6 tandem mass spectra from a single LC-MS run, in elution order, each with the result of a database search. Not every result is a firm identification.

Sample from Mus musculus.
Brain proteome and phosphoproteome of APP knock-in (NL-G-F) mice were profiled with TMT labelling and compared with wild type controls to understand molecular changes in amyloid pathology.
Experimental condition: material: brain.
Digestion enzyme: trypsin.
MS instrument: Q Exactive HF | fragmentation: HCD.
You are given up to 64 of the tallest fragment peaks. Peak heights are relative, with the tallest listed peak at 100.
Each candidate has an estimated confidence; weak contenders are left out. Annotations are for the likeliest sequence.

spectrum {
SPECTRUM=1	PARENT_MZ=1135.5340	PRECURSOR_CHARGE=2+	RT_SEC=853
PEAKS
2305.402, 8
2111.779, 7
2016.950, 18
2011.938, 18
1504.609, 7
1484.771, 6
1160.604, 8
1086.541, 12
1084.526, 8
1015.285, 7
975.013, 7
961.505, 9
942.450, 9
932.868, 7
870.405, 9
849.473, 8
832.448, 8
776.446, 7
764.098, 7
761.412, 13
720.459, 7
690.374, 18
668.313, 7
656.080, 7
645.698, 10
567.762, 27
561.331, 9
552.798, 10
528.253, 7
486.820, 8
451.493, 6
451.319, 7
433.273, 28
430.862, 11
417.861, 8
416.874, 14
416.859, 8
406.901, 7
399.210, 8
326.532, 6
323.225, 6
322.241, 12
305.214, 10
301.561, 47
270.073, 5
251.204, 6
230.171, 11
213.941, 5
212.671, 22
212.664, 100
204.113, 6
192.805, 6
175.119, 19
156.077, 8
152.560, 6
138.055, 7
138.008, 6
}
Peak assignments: y1 +R = 175.12; y3 +HS = 399.21; y4 +E = 528.25; b1 +[TMTpro]-Q = 433.27; b2 +Q = 561.33; b3 +E = 690.37; b4 +A = 761.41; b5 +A = 832.45; y6-H3PO4 = 668.31; y8-H3PO4 = 870.41; cleaved tag = 305.21
Peptide call: [TMTpro]-QQEAAQQAAATTAS[Phospho]EHSR at M+1
Probability: 85%
Could also be: [TMTpro]-QQEAAQQAAAT[Phospho]TASEHSR at M+1 (5%); [TMTpro]-QQEAAQQAAATT[Phospho]ASEHSR at M+1 (5%)
The doubt is over which residue is modified.
PTMs: a TMTpro tag on the N-terminus and phosphorylation on S14; Share of listed intensity explained: 20%; Bonds covered: 8 of 17; Protein: Sodium channel protein type 1 subunit alpha (Scn1a, A2APX8); Protein's organism: Mus musculus; Order taken from the database: Q6-S14, H16-S17

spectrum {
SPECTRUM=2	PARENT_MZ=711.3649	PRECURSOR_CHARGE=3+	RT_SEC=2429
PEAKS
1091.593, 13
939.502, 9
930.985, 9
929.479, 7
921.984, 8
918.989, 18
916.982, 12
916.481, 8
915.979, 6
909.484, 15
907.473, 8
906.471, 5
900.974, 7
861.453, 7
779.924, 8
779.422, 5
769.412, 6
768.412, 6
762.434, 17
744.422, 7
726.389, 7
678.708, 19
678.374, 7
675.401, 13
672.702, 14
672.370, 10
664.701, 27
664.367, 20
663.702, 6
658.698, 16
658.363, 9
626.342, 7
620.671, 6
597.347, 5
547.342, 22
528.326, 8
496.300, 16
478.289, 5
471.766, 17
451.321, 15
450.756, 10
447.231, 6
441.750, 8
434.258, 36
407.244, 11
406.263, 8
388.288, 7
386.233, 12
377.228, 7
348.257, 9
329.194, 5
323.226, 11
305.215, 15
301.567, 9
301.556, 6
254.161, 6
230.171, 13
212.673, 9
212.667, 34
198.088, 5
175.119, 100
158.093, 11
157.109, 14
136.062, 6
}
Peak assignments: y1 +R = 175.12; b1 +[TMTpro]-E = 434.26; b2 +I = 547.34; b3 +Q = 675.40; b4 +S = 762.43; b7 +ITD = 1091.59; y1-H2O = 157.11; y1-NH3 = 158.09; y7-H3PO4 2+ = 407.24; y7-H2O 2+ = 447.23; y8-H3PO4 2+ = 471.77; b4-H2O = 744.42; a1 = 406.26; prec-H3PO4 3+ = 678.37; cleaved tag = 305.22; prec-H3PO4 3+ iso1 = 678.71
Peptide call: [TMTpro]-EIQSITDESRGS[Phospho]IRR at M+1
Probability: 45%
Could also be: [TMTpro]-EIQSITDES[Phospho]RGSIRR at M+1 (40%)
The doubt is over which residue is modified.
Protein: Solute carrier family 12 member 5 (Slc12a5, Q91V14); Protein's organism: Mus musculus

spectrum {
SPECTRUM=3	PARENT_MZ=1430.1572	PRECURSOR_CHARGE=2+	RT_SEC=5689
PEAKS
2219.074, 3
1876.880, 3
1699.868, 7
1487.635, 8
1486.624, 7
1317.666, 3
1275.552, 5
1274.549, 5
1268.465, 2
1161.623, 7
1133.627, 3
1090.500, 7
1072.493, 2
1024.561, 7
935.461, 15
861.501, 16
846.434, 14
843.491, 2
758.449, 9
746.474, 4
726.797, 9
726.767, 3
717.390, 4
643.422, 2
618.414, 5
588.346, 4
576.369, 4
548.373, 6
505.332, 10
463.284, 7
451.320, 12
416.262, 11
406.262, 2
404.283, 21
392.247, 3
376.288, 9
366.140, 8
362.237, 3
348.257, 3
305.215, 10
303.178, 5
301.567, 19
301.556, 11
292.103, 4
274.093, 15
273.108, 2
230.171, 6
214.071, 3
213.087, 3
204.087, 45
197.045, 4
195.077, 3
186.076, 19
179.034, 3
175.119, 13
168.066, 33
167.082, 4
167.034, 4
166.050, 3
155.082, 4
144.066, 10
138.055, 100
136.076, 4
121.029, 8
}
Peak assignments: y1 +R = 175.12; y2 +Q = 303.18; y3 +I = 416.26; y5 +TA = 588.35; y6 +E = 717.39; y7 +E = 846.43; y9 +ED = 1090.50; b1 +[TMTpro]-V = 404.28; b2 +T = 505.33; b3 +L = 618.41; b4 +Q = 746.47; b5 +D = 861.50; b6 +Y = 1024.56; b7 +H = 1161.62; y9-H2O = 1072.49; y11-H3PO4 = 1274.55; y13-H3PO4 = 1486.62; b5-H2O = 843.49; a1 = 376.29; a7 = 1133.63; imm. Y = 136.08; cleaved tag = 305.22; y11-H3PO4 iso1 = 1275.55; y13-H3PO4 iso1 = 1487.64
Peptide call: [TMTpro]-VTLQDYHLPDS[Phospho]DEDEETAIQR at M+1
Probability: 99%
PTMs: a TMTpro tag on the N-terminus and phosphorylation on S11; Share of listed intensity explained: 31%; Bonds covered: 14 of 20; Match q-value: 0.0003; Protein: Abscission/NoCut checkpoint regulator (Zfyve19, Q9DAZ9); Protein's organism: Mus musculus; Order taken from the database: L8-D12, E13-D14, T17-A18

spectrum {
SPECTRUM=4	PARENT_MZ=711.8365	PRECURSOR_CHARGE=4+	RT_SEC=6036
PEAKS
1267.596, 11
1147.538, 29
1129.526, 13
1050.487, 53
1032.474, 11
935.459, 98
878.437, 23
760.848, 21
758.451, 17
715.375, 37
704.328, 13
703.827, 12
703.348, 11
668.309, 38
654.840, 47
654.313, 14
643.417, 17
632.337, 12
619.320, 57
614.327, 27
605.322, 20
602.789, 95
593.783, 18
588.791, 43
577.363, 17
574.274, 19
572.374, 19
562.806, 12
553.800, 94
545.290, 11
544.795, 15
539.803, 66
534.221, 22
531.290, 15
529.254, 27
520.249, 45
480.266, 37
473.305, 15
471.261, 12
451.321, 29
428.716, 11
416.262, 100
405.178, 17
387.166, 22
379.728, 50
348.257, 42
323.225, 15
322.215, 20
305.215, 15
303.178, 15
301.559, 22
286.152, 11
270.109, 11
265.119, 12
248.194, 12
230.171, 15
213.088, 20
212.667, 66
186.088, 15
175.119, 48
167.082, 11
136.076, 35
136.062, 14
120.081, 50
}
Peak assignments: no assignments
Peptide call: none found

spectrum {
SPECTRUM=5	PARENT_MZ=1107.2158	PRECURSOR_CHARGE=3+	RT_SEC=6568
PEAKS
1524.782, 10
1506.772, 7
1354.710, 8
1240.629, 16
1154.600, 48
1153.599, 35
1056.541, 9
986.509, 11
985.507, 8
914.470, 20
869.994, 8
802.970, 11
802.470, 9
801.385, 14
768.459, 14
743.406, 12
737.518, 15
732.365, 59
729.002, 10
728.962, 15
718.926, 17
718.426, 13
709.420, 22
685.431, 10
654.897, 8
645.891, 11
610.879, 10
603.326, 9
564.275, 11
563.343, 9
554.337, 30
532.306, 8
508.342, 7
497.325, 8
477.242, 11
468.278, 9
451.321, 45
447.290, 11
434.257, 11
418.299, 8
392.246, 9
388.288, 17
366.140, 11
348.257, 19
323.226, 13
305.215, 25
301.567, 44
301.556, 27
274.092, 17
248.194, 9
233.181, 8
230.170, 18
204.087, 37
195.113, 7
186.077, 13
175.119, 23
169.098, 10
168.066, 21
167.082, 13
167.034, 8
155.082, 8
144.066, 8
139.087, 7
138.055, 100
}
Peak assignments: y1 +R = 175.12; y4 +SSQ = 477.24; y5 +S = 564.28; y7 +PA = 732.37; b1 +[TMTpro]-K[TMTpro] = 737.52; b5 2+ = 603.33; b16 2+ = 1153.60; y8-H3PO4 = 801.39; y9-H3PO4 = 914.47; y10-H3PO4 = 985.51; y11-H3PO4 = 1056.54; y13-H3PO4 = 1240.63; b3-H3PO4 2+ = 447.29; b5-H3PO4 2+ = 554.34; b6-H3PO4 2+ = 610.88; b8-H3PO4 2+ = 718.43; cleaved tag = 305.22; b8-H3PO4 2+ iso1 = 718.93; y10-H3PO4 iso1 = 986.51
Peptide call: [TMTpro]-K[TMTpro]SS[Phospho]VDLSQVSM[Oxidation]LSPAALS[Phospho]PASSSQR at M+2
Probability: 55%
Could also be: [TMTpro]-K[TMTpro]S[Phospho]SVDLSQVSM[Oxidation]LSPAALS[Phospho]PASSSQR at M+2 (30%)
The doubt is over which residue is modified.

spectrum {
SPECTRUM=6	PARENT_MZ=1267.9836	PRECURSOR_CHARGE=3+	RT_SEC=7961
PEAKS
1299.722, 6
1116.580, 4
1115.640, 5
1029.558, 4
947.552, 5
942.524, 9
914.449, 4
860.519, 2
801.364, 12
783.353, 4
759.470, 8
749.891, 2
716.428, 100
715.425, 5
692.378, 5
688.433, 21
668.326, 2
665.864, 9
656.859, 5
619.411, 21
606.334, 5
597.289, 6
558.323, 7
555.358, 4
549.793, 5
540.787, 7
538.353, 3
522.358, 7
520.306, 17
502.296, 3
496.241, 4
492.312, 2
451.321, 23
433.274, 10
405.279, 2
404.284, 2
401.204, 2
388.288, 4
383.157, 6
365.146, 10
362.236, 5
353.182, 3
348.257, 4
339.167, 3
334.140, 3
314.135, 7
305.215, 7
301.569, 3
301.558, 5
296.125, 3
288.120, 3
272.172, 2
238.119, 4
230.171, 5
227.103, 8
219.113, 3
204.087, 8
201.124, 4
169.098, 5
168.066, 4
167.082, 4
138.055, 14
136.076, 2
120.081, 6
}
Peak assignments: y1 +K[TMTpro] = 451.32; y2 +A = 522.36; y3 +P = 619.41; b1 +[TMTpro]-G = 362.24; b2 +A = 433.27; b3 +S = 520.31; b5 +PV = 716.43; b7 +PE = 942.52; b8 +S = 1029.56; b9 +S = 1116.58; y4-H3PO4 = 688.43; y5-H3PO4 = 759.47; y6-H3PO4 = 860.52; y7-H3PO4 = 947.55; y9-H3PO4 = 1115.64; y9-H3PO4 2+ = 558.32; y11-H3PO4 = 1299.72; b3-H2O = 502.30; a2 = 405.28; a3 = 492.31; int AP = 169.10; int SL = 201.12; int AF = 219.11; int PE = 227.10; int TAD = 288.12; int PES-H2O = 296.13; int PES = 314.14; int DAF = 334.14; int APSP = 353.18; int LTAD = 401.20; int PVPESS = 597.29; imm. F = 120.08; cleaved tag = 305.22
Peptide call: [TMTpro]-GASPVPESSLTADLLSVDAFAAPSPASTAS[Phospho]PAK[TMTpro] at M+1
Probability: 99%
PTMs: a TMTpro tag on the N-terminus, phosphorylation on S30 and a TMTpro tag on K33; Share of listed intensity explained: 68%; Bonds covered: 10 of 32; Protein: Clathrin coat assembly protein AP180 (Snap91, Q61548); Protein's organism: Mus musculus; Order taken from the database: P4-V5, P6-E7, L10-S30